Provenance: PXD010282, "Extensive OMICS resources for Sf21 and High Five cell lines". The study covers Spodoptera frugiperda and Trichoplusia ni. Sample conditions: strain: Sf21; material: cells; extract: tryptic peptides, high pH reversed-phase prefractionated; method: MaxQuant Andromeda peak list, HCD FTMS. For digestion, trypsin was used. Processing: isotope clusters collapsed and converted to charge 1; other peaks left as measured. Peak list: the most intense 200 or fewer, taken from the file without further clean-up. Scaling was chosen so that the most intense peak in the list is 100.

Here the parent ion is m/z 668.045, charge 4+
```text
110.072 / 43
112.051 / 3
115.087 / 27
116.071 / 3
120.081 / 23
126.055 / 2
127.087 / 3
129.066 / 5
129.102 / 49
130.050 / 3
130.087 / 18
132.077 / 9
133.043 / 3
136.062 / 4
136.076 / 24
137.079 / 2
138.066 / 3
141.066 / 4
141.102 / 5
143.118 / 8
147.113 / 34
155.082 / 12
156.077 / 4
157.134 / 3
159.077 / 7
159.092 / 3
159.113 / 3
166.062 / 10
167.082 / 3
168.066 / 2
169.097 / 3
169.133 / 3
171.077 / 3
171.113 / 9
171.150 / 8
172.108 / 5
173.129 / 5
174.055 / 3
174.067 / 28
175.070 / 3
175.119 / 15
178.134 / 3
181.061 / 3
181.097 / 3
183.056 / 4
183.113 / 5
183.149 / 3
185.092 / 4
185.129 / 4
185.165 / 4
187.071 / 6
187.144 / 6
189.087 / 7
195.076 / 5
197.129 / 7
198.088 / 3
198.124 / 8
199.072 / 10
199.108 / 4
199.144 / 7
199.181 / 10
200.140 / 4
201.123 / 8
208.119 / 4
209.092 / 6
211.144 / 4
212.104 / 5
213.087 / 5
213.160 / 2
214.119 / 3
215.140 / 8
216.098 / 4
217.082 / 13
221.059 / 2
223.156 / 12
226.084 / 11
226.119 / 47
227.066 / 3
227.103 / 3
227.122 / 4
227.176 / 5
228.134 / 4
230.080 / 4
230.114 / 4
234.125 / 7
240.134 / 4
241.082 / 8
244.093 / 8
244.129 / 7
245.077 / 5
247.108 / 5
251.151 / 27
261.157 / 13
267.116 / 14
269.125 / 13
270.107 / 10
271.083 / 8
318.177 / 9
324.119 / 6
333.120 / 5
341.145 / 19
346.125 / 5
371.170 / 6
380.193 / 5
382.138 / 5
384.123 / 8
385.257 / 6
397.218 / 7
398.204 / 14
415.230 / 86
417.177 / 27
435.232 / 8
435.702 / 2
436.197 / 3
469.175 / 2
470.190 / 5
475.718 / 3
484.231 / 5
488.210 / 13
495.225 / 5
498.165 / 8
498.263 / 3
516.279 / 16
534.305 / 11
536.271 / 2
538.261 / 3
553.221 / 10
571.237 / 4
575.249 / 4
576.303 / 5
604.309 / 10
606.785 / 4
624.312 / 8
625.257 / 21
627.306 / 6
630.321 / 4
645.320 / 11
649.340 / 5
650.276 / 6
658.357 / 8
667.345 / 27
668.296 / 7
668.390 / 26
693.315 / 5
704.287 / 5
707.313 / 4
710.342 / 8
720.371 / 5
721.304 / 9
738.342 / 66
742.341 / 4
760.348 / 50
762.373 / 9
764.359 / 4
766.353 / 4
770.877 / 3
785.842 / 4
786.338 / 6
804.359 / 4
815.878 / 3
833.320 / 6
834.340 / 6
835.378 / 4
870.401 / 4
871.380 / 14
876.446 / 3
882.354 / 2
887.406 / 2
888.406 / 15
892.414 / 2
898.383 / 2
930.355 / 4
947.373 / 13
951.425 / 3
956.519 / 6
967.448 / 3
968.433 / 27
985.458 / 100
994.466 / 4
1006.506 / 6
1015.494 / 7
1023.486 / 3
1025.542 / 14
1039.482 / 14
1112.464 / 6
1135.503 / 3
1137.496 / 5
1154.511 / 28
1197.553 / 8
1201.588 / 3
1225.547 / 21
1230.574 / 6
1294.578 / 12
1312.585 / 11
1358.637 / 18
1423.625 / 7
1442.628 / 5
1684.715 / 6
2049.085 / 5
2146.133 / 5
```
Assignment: DKEDHLPGFDASEENPQDETPGNK - 99%
Calculated mass: 2668.1525 Da
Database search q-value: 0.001
From protein: RNA helicase (LOC118268544, A0A9R0F6Q9)
Position in protein: 5-28
Taxon: Spodoptera frugiperda
Assigned peaks:
| m/z | ion |
|---|---|
| 985.46 | y(9) |
| 415.23 | y(4) |
| 738.34 | b(6) |
| 760.35 | y(7) |
| 129.10 | y(1)-18 |
| 226.12 | b(2)-18 |
| 110.07 | Imm-H |
| 147.11 | y(1) |
| 1154.51 | b(10) |
| 251.15 | internal HL |
| 968.43 | y(9)-17 |
| 417.18 | internal PGFD |
| 120.08 | Imm-F |
| 1225.55 | b(11) |
| 625.26 | b(5) |
| 341.15 | internal ENP |
| 130.09 | y(1)-17 |
| 516.28 | y(5) |
| 888.41 | y(8) |
| 871.38 | y(8)-17 |
| 398.20 | y(4)-17 |
| 1039.48 | b(9) |
| 217.08 | internal SE |
| 269.13 | internal PGN |
| 488.21 | internal PGFDA |
| 261.16 | y(2) |
| 223.16 | internal HL-28 |
| 1294.58 | b(12)-18 |
| 155.08 | internal PG |
| 645.32 | y(6) |
| 226.08 | internal EN-18 |
| 1312.59 | b(12) |
| 199.07 | internal SE-18 |
| 318.18 | y(3) |
| 171.11 | internal TP-28 |
| 710.34 | a(6) |
| 1197.55 | a(11) |
| 244.09 | internal EN |
| 1423.63 | b(13)-18 |
| 244.13 | b(2) |
| 397.22 | y(4)-18 |
| 189.09 | internal SE-28 |
| 159.08 | internal AS |
| 786.34 | b(14)^2 13C |
| 1684.72 | b(15) |
| 627.31 | y(6)-18 |
| 187.07 | internal DA |
| 209.09 | b(5)^3 |
| 834.34 | b(15)-17^2 |
| 484.23 | y(9)-18^2 |
| 470.19 | b(4)-18 |
| 346.13 | internal SEE |
| 245.08 | internal ED |
| 212.10 | internal NP |
| 382.14 | internal EDH |
| 785.84 | b(14)^2 |
| 208.12 | y(4)^2 |
| 742.34 | y(7)-18 |
| 199.11 | internal TP |
| 870.40 | y(8)-18 |
| 575.25 | internal PGFDAS |
| 216.10 | internal EN-28 |
| 141.07 | internal AS-18 |
| 571.24 | internal PQDET |
| 211.14 | internal LP |
| 227.12 | b(2)-18 13C |
| 183.15 | internal LP-28 |
| 436.20 | y(8)-17^2 |
| 227.07 | internal ED-18 |
| 498.26 | y(5)-18 |
| 181.10 | internal TP-18 |
| 127.09 | internal PG-28 |
| 967.45 | y(9)-18 |
| 227.10 | b(2)-17 |
| 435.70 | y(8)-18^2 |
| 892.41 | b(8) |